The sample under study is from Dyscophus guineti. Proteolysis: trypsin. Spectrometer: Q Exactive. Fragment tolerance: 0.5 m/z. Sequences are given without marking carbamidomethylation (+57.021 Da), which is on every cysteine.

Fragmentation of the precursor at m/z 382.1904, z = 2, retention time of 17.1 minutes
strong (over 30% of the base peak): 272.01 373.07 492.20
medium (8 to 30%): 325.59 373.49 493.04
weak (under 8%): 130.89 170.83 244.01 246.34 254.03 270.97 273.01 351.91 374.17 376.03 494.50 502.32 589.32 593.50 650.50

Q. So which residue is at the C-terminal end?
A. R = arginine.

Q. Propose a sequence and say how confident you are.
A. [+42.0106]-AGTPGYR
Estimated probability: 0.98
Alternatives: none

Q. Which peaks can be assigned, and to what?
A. 272.01 [b3+] | 325.59 [y6++] | 373.07 [precursor-H2O++] | 492.20 [y4+] | 493.04 [y4+ isotope]

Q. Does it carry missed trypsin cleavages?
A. No missed sites.

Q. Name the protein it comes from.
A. Galectin (A0AAU7BBE0), residues 2 to 8.

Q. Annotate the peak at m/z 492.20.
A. Ion y4+ is the peak at m/z 492.20: the last 4 residues (PGYR), charge 1+.

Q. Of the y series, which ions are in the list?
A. y4 and y6.